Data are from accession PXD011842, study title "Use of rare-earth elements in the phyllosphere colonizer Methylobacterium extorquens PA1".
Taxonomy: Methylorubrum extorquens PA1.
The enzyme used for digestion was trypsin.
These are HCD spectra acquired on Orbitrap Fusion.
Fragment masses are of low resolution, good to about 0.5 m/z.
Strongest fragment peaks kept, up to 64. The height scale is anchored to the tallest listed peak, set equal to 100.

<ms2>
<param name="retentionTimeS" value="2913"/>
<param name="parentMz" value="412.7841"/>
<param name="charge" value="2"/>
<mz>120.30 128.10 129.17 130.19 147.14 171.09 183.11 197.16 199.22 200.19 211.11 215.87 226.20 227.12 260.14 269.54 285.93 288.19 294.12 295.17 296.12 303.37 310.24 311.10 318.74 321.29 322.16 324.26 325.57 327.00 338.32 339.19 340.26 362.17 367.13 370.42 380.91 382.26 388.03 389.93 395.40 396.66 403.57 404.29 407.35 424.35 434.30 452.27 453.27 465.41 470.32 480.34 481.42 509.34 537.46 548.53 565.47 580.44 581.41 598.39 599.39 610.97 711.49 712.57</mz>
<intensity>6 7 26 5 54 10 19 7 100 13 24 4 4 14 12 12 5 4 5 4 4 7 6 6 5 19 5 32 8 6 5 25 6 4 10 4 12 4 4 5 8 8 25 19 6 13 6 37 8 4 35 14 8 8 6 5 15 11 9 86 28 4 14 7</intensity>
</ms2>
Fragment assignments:
y2-H2O: 129.17
y2: 147.14
a2: 199.22
b2: 227.12
y3: 260.14
b3-NH3: 338.32
a4: 424.35
b4-H2O: 434.30
b4: 452.27
b4 iso1: 453.27
y5: 470.32
a5: 537.46
b5: 565.47
y6: 598.39
y6 iso1: 599.39
y7: 711.49
y7 iso1: 712.57
Interpretation: IIKPILGA (confidence 0.99)
Mods: none | Monoisotopic mass: 823.5531 Da | Explained intensity: 52%